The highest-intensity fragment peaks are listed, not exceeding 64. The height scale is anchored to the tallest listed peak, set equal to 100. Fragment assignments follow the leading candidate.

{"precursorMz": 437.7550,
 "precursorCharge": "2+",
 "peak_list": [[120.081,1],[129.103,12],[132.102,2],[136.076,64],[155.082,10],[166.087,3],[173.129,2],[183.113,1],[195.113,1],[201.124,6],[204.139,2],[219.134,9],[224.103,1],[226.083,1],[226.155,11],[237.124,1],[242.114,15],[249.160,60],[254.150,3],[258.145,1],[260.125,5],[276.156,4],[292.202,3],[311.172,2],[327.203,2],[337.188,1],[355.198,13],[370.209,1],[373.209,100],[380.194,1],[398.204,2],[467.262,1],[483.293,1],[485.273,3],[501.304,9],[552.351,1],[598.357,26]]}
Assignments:
132.102,y1 +L
219.134,y2 +S
276.156,y3 +G
373.209,y4 +P
501.304,y5 +K
598.357,y6 +P
201.124,y2-H2O
258.145,y3-H2O
355.198,y4-H2O
483.293,y5-H2O
485.273,b4-NH3
249.160,a2
155.082,int. PG
224.103,int. PGS-H2O
226.155,int. PK
242.114,int. PGS
370.209,int. KPGS
467.262,int. PKPGS
136.076,Imm-Y
Hits:
1. YIPKPGSL (prob. 99%)
Mods: none
Mass error: -0.6 ppm
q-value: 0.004
Taxon: Caenorhabditis elegans
Order not fixed by the main ion series: Y1-I2

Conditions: The specimen is from Caenorhabditis elegans. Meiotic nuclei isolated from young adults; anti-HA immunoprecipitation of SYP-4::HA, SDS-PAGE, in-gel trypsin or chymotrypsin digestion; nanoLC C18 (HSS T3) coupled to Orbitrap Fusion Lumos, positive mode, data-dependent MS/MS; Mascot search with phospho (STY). Sample details: strain: syp-4::ha(ie29); gfp::cosa-1(meIs8); genotype: HA-tagged SYP-4, GFP-tagged COSA-1; material: meiotic nuclei from germline; time: young adult (48 hours after L1); medium: peptone-enriched nematode growth medium with E. coli OP50; treatment: bait: anti-HA antibody (SYP-4::HA); extract: anti-HA immunoprecipitation, in-gel digestion. Cleavage enzyme: chymotrypsin.